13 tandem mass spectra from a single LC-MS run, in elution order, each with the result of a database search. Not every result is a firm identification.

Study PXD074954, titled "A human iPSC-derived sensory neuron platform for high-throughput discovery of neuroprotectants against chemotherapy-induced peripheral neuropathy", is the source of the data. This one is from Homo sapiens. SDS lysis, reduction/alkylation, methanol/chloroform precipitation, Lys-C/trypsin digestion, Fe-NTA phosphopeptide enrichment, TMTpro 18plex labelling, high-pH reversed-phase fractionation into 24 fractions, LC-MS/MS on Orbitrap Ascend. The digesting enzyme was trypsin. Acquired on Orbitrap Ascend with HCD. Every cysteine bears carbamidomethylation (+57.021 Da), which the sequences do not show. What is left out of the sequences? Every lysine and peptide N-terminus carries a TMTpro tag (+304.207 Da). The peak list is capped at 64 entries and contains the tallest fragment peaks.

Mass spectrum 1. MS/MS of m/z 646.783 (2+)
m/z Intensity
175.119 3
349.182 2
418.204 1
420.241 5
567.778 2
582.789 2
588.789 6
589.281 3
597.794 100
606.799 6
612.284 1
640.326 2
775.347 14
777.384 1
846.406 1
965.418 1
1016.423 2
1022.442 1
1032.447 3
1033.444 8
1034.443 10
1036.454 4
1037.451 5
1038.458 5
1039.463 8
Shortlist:
* DYGHS(ph)SSR, probability 0.95
Theoretical neutral mass: 1291.5519 Da
Measured neutral mass: 1291.551 Da
Assignments: 175.12 [y_1] | 349.18 [y_3] | 418.20 [y_4-H3PO4] | 420.24 [b_1] | 597.79 [precursor-H3PO4²⁺] | 612.28 [y_6-H3PO4] | 640.33 [b_3] | 775.35 [y_7-H3PO4] | 777.38 [b_4] | 846.41 [b_5-H3PO4]

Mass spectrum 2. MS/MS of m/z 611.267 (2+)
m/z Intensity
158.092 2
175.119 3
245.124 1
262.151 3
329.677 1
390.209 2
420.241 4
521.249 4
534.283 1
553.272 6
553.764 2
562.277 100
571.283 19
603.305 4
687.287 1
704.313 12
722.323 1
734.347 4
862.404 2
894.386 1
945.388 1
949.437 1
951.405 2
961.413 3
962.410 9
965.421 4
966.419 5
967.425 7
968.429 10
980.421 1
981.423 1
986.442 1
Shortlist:
* DNS(ph)MQSR, probability 0.99
Theoretical neutral mass: 1220.5181 Da
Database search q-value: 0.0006
Protein match: Tudor domain-containing protein 3 (TDRD3, Q9H7E2)
Measured neutral mass: 1220.519 Da
Assignments: 158.09 [y_1-NH3] | 175.12 [y_1] | 245.12 [y_2-NH3] | 262.15 [y_2] | 390.21 [y_3] | 420.24 [b_1] | 521.25 [y_4] | 534.28 [b_2] | 562.28 [precursor-H3PO4²⁺] | 603.31 [b_3-H3PO4] | 704.31 [y_6-H3PO4] | 734.35 [b_4-H3PO4] | 862.40 [b_5-H3PO4] | 949.44 [b_6-H3PO4]

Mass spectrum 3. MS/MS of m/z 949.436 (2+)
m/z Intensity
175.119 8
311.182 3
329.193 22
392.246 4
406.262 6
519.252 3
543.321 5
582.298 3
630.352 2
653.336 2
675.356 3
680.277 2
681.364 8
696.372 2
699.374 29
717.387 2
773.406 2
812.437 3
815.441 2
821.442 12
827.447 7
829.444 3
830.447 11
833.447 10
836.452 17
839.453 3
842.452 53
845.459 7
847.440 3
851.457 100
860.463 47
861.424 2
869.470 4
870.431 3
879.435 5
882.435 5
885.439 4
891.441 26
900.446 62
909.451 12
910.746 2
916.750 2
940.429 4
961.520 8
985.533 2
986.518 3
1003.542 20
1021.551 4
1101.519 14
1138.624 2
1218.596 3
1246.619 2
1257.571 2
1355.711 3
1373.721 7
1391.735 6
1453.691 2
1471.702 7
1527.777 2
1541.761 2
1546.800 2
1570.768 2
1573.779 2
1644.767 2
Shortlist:
* THSS(ph)PPRAPSS(ph)PGR, probability 0.95
Theoretical neutral mass: 1896.8569 Da
Protein match: Hepatic and glial cell adhesion molecule (HEPACAM, Q14CZ8)
Measured neutral mass: 1896.857 Da
Assignments: 175.12 [y_1] | 311.18 [y_3-H2O] | 329.19 [y_3] | 406.26 [b_1] | 543.32 [b_2] | 582.30 [y_6-H3PO4] | 630.35 [b_3] | 653.34 [y_7-H3PO4] | 680.28 [y_6] | 699.37 [b_4-H3PO4] | 900.45 [precursor-H3PO4²⁺] | 940.43 [precursor-H2O²⁺] | 1003.54 [y_10-H3PO4] | 1101.52 [y_10] | 1218.60 [b_8] | 1257.57 [y_12-H3PO4] | 1471.70 [b_11-H3PO4]

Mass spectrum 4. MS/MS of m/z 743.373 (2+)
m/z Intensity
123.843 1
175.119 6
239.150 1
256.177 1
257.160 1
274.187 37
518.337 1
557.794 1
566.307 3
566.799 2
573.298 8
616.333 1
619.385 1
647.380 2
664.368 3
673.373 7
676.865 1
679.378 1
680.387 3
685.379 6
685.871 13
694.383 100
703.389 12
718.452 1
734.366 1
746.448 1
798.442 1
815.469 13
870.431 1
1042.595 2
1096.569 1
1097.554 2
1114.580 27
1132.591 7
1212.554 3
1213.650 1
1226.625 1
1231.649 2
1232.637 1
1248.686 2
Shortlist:
* GREVS(ph)PSDVR, probability 0.99
Theoretical neutral mass: 1484.7309 Da
Protein match: Protein ELYS (AHCTF1, Q8WYP5)
Measured neutral mass: 1484.731 Da
Assignments: 175.12 [y_1] | 256.18 [y_2-H2O] | 257.16 [y_2-NH3] | 274.19 [y_2] | 518.34 [b_2] | 557.79 [b_8-H3PO4²⁺] | 573.30 [y_5] | 619.39 [a_3] | 647.38 [b_3] | 694.38 [precursor-H3PO4²⁺] | 718.45 [a_4] | 734.37 [precursor-H2O²⁺] | 746.45 [b_4] | 815.47 [b_5-H3PO4] | 870.43 [y_8-H3PO4] | 1114.58 [b_8-H3PO4] | 1212.55 [b_8] | 1213.65 [b_9-H3PO4]

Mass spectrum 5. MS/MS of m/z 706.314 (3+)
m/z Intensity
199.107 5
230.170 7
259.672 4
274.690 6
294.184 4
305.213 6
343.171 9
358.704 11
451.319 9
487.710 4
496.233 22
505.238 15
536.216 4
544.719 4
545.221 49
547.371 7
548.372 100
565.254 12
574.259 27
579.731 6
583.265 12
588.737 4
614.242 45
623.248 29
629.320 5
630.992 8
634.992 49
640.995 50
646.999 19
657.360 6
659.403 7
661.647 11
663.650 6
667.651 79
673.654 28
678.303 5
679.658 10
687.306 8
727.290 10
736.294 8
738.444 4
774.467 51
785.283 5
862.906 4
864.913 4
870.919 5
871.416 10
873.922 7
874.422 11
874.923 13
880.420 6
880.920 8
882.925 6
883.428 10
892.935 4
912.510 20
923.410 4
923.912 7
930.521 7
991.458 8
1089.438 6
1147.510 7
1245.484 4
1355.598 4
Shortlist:
* GRS(ph)ECDSS(ph)PEPK, probability 0.70
* GRS(ph)ECDS(ph)SPEPK, probability 0.30
Protein match: Serine/arginine repetitive matrix protein 2 (SRRM2, Q9UQ35)
Measured neutral mass: 2115.920 Da
Assignments, assuming the first: 259.67 [b_2²⁺] | 274.69 [y_2²⁺] | 294.18 [b_3-H3PO4²⁺] | 305.21 [tag ion] | 343.17 [b_3²⁺] | 358.70 [b_4-H3PO4²⁺] | 451.32 [y_1] | 487.71 [b_5²⁺] | 496.23 [b_6-H3PO4²⁺] | 536.22 [b_6-H2O²⁺] | 545.22 [b_6²⁺] | 548.37 [y_2] | 579.73 [b_7-H2O²⁺] | 588.74 [b_7²⁺] | 623.25 [b_8-H3PO4²⁺] | 659.40 [y_3-H2O] | 673.65 [precursor-H3PO4³⁺] | 736.29 [b_10-H3PO4²⁺] | 774.47 [y_4] | 785.28 [b_10²⁺] | 930.52 [y_6-H3PO4] | 991.46 [b_6-H3PO4] | 1089.44 [b_6] | 1245.48 [b_8-H3PO4]

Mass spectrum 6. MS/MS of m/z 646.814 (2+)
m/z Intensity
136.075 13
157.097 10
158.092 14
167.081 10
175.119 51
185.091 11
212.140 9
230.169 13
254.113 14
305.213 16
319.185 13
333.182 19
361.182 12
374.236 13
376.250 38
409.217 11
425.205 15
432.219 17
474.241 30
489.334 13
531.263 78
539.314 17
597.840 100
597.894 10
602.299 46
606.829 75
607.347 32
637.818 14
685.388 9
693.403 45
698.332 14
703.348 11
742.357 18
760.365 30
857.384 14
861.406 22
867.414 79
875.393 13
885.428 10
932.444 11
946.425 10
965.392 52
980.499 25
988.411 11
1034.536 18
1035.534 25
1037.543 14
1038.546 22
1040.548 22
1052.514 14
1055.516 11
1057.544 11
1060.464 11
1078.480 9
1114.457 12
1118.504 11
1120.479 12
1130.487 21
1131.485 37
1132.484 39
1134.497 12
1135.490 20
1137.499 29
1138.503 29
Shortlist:
* ALY(ph)EAGER, probability 0.90
Theoretical neutral mass: 1291.6134 Da
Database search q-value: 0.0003
Protein match: Annexin A1 (ANXA1, P04083)
Measured neutral mass: 1291.613 Da
Assignments: 136.08 [imm Y] | 158.09 [y_1-NH3] | 175.12 [y_1] | 305.21 [tag ion] | 361.18 [y_3] | 376.25 [b_1] | 432.22 [y_4] | 489.33 [b_2] | 861.41 [b_4] | 932.44 [b_5] | 1118.50 [b_7]

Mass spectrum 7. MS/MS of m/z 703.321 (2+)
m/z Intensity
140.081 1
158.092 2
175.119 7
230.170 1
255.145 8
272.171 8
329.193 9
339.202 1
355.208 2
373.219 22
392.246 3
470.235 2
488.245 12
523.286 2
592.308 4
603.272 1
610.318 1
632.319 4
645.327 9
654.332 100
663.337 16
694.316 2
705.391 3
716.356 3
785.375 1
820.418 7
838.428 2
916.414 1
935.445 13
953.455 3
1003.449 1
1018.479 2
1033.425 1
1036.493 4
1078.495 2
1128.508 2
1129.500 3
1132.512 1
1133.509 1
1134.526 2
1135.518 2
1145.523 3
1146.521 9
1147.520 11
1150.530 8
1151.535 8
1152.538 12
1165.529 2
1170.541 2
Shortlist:
* SMS(ph)IDDTPR, probability 0.99
Theoretical neutral mass: 1404.6281 Da
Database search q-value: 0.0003
Protein match: Dedicator of cytokinesis protein 7 (DOCK7, Q96N67)
Measured neutral mass: 1404.627 Da
Assignments: 158.09 [y_1-NH3] | 175.12 [y_1] | 255.15 [y_2-NH3] | 272.17 [y_2] | 355.21 [y_3-H2O] | 373.22 [y_3] | 392.25 [b_1] | 470.24 [y_4-H2O] | 488.25 [y_4] | 523.29 [b_2] | 592.31 [b_3-H3PO4] | 603.27 [y_5] | 654.33 [precursor-H3PO4²⁺] | 694.32 [precursor-H2O²⁺] | 705.39 [b_4-H3PO4] | 716.36 [y_6] | 785.38 [y_7-H3PO4] | 820.42 [b_5-H3PO4] | 916.41 [y_8-H3PO4] | 935.45 [b_6-H3PO4] | 1033.43 [b_6] | 1036.49 [b_7-H3PO4]

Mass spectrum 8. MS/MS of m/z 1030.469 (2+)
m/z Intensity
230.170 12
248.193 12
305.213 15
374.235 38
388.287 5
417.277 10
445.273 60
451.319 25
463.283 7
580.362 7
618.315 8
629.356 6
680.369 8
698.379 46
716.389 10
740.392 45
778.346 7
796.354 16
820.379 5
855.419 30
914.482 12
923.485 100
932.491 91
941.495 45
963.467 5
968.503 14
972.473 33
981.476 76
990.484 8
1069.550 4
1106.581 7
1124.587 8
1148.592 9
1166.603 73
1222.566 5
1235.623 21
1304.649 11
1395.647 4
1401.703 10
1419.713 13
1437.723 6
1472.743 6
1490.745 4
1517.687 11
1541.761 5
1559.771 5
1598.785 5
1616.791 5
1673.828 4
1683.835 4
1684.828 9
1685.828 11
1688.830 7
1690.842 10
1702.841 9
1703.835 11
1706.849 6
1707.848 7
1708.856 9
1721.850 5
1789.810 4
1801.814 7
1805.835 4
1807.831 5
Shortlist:
* S(ph)APSS(ph)PTLDCEK, probability 0.99
Theoretical neutral mass: 2058.9231 Da
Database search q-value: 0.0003
Protein match: Nuclear distribution protein nudE-like 1 (NDEL1, Q9GZM8)
Measured neutral mass: 2058.923 Da
Assignments: 305.21 [tag ion] | 445.27 [b_2-H3PO4] | 451.32 [y_1] | 580.36 [y_2] | 618.32 [y_8-H3PO4²⁺] | 629.36 [b_4-H3PO4] | 740.39 [y_3] | 796.35 [b_5-H3PO4] | 855.42 [y_4] | 968.50 [y_5] | 981.48 [precursor-H3PO4²⁺] | 1069.55 [y_6] | 1148.59 [y_7-H2O] | 1166.60 [y_7] | 1222.57 [b_9-H3PO4] | 1235.62 [y_8-H3PO4] | 1419.71 [y_10-H3PO4] | 1490.75 [y_11-H3PO4] | 1517.69 [y_10]

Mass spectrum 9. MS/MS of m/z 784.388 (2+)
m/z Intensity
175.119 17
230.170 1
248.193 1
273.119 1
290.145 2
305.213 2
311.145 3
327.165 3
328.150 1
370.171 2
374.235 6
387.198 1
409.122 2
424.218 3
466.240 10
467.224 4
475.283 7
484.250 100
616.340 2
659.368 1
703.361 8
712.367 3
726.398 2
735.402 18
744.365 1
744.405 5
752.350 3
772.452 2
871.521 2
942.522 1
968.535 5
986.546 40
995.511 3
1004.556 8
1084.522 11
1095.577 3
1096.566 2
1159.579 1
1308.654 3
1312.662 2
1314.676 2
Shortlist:
* S(ph)TPSLVDPPDR, probability 0.98
Theoretical neutral mass: 1566.7615 Da
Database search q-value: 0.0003
Protein match: A-kinase anchor protein 6 (AKAP6, Q13023)
Measured neutral mass: 1566.761 Da
Assignments: 175.12 [y_1] | 273.12 [y_2-NH3] | 290.15 [y_2] | 305.21 [tag ion] | 370.17 [y_3-NH3] | 387.20 [y_3] | 466.24 [y_4-H2O] | 467.22 [y_4-NH3] | 475.28 [b_2-H3PO4] | 484.25 [y_4] | 659.37 [b_4-H3PO4] | 735.40 [precursor-H3PO4²⁺] | 772.45 [b_5-H3PO4] | 871.52 [b_6-H3PO4] | 986.55 [b_7-H3PO4] | 995.51 [y_9] | 1084.52 [b_7] | 1096.57 [y_10]

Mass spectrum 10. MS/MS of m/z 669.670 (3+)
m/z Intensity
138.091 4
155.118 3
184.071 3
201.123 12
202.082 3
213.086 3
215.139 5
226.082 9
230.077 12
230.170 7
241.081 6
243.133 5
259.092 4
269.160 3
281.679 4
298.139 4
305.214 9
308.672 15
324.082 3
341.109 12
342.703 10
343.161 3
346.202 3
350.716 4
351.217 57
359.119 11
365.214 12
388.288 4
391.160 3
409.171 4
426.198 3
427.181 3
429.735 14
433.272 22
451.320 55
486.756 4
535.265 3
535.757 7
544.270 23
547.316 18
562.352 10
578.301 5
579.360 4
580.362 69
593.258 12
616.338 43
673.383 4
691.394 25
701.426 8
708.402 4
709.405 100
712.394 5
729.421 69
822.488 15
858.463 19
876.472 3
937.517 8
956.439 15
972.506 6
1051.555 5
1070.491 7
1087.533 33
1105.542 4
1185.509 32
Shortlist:
* QNS(ph)IENDIEEK, probability 0.99
Theoretical neutral mass: 2005.9855 Da
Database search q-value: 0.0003
Protein match: Nucleosome-remodeling factor subunit BPTF (BPTF, Q12830)
Measured neutral mass: 2005.988 Da
Assignments: 202.08 [int. ND-CO] | 215.14 [int. IE-CO] | 230.08 [int. ND] | 241.08 [int. EE-H2O] | 243.13 [int. IE] | 259.09 [int. EE] | 281.68 [y_2-H2O²⁺] | 305.21 [tag ion] | 341.11 [int. END-H2O] | 343.16 [int. NDI] | 346.20 [y_3-H2O²⁺] | 359.12 [int. END] | 433.27 [b_1] | 451.32 [y_1] | 547.32 [b_2] | 562.35 [y_2-H2O] | 580.36 [y_2] | 616.34 [b_3-H3PO4] | 691.39 [y_3-H2O] | 709.41 [y_3] | 729.42 [b_4-H3PO4] | 822.49 [y_4] | 858.46 [b_5-H3PO4] | 937.52 [y_5] | 956.44 [b_5] | 972.51 [b_6-H3PO4] | 1051.56 [y_6] | 1070.49 [b_6] | 1087.53 [b_7-H3PO4] | 1185.51 [b_7]

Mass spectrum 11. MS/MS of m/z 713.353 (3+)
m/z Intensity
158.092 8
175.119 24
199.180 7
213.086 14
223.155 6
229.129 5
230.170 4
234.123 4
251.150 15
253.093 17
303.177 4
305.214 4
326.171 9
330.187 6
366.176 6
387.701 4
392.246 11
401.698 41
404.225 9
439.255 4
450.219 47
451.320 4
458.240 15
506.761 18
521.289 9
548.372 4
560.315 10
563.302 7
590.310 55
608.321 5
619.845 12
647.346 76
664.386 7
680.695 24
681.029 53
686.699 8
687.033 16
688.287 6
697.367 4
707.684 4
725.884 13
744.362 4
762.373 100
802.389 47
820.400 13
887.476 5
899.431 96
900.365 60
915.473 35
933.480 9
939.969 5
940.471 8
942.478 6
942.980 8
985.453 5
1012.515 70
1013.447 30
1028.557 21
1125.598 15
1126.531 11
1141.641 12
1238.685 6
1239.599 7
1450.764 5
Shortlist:
* SES(ph)PDLILHDSGVSAAR, probability 0.99
Theoretical neutral mass: 2137.0377 Da
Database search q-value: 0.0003
Protein match: Transcription factor Sp9 (SP9, P0CG40)
Measured neutral mass: 2137.037 Da
Assignments: 158.09 [y_1-NH3] | 175.12 [y_1] | 213.09 [int. PD] | 223.16 [int. LH-CO] | 229.13 [y_2-NH3] | 251.15 [int. LH] | 253.09 [int. HD] | 305.21 [tag ion] | 326.17 [int. PDL] | 366.18 [int. LHD] | 392.25 [b_1] | 404.23 [y_4] | 439.26 [int. PDLI] | 450.22 [y_9²⁺] | 506.76 [y_10²⁺] | 521.29 [b_2] | 560.32 [y_6] | 563.30 [y_11²⁺] | 590.31 [b_3-H3PO4] | 619.85 [y_12²⁺] | 647.35 [y_7] | 680.70 [precursor-H3PO4³⁺] | 681.03 [precursor-H3PO4³⁺ iso1] | 688.29 [b_3] | 697.37 [b_10-H3PO4²⁺] | 725.88 [y_14²⁺] | 744.36 [y_8-H2O] | 762.37 [y_8] | 802.39 [b_5-H3PO4] | 899.43 [y_9] | 900.37 [b_5] | 915.47 [b_6-H3PO4] | 933.48 [b_16-H3PO4²⁺] | 985.45 [a_6] | 1012.52 [y_10] | 1013.45 [b_6] | 1028.56 [b_7-H3PO4] | 1125.60 [y_11] | 1126.53 [b_7] | 1141.64 [b_8-H3PO4] | 1238.69 [y_12] | 1450.76 [y_14]

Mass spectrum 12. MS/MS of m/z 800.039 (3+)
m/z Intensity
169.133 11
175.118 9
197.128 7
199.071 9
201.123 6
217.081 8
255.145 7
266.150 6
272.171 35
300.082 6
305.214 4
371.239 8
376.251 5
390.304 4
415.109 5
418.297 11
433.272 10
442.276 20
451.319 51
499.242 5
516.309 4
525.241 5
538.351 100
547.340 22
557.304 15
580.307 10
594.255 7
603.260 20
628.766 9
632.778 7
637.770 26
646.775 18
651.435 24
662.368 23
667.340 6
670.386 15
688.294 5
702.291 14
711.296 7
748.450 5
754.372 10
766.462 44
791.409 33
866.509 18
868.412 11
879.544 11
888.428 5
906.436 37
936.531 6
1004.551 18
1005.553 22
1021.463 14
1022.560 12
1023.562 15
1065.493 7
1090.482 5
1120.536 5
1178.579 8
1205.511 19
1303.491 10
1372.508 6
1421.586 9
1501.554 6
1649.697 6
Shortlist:
* LEDEDDS(ph)DSELDLSK, probability 0.99
Theoretical neutral mass: 2397.0969 Da
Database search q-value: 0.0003
Protein match: Chromodomain-helicase-DNA-binding protein 8 (CHD8, Q9HCK8)
Measured neutral mass: 2397.095 Da
Assignments: 199.07 [int. SE-H2O] | 201.12 [int. LS] | 217.08 [int. SE] | 305.21 [tag ion] | 390.30 [a_1] | 418.30 [b_1] | 451.32 [y_1] | 538.35 [y_2] | 547.34 [b_2] | 651.44 [y_3] | 662.37 [b_3] | 748.45 [y_4-H2O] | 766.46 [y_4] | 791.41 [b_4] | 879.54 [y_5] | 888.43 [b_5-H2O] | 906.44 [b_5] | 1021.46 [b_6] | 1090.48 [b_7-H3PO4] | 1205.51 [b_8-H3PO4] | 1303.49 [b_8] | 1372.51 [b_9-H2O] | 1421.59 [b_10-H3PO4] | 1501.55 [b_10-H2O] | 1649.70 [b_12-H3PO4]

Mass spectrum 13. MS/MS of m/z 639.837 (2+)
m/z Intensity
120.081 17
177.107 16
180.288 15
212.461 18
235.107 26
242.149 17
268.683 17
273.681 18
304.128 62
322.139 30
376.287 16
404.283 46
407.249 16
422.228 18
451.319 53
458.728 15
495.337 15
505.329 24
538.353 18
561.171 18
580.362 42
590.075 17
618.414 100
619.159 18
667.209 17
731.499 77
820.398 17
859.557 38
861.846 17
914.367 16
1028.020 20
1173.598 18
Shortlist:
* VTLLQSS(ph)F, probability 0.85
* VTLLQS(ph)SF, probability 0.10
Theoretical neutral mass: 1277.6593 Da
Protein match: Pleckstrin homology domain-containing family A member 4 (PLEKHA4, Q9H4M7)
Measured neutral mass: 1277.659 Da
Assignments, assuming the first: 120.08 [imm F] | 235.11 [y_2-H3PO4] | 242.15 [int. LQ] | 322.14 [y_3-H3PO4] | 376.29 [a_1] | 404.28 [b_1] | 505.33 [b_2] | 618.41 [b_3] | 731.50 [b_4] | 859.56 [b_5]